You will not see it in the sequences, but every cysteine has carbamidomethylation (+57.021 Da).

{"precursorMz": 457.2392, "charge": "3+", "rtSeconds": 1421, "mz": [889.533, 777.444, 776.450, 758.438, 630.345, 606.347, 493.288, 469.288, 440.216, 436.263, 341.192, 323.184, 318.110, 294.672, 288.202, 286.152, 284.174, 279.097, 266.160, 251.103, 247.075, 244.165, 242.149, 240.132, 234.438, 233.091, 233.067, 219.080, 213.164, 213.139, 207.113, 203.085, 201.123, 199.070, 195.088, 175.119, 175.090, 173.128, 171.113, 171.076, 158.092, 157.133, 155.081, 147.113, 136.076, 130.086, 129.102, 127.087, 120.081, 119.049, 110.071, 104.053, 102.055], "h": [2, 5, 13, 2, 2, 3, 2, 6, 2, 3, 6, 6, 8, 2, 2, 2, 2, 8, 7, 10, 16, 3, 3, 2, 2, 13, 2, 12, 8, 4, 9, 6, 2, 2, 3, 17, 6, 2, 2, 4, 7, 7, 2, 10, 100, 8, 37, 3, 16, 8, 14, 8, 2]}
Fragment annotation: y1 = 147.11, y2 = 284.17, y3 = 341.19, y4 = 469.29, y5 = 606.35, y7 = 776.45, y8 = 889.53, b2 = 279.10, y1-H2O = 129.10, y1-NH3 = 130.09, y2-H2O = 266.16, y3-H2O = 323.18, a2 = 251.10, int IG = 171.11, int MA-CO = 175.09, int GH = 195.09, int MA = 203.09, int DM-CO = 219.08, int AIG = 242.15, int DM = 247.08, int DMA = 318.11, int GLHK = 436.26, imm M = 104.05, imm H = 110.07, imm Y = 136.08
Putative peptide: YDMAIGLHKGHK
Match confidence: 99%
Formula: C61H96N18O16S
Precursor error: -1.1 ppm
Protein's organism: Dreissena polymorpha
Measured neutral mass: 1368.696 Da
Stretches of unproven order: Y1-D2, M3-A4, G6-L7

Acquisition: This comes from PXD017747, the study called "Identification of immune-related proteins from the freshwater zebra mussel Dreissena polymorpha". Organism(s): Dreissena polymorpha. Proteins were digested with trypsin. MS/MS acquired on Q Exactive HF.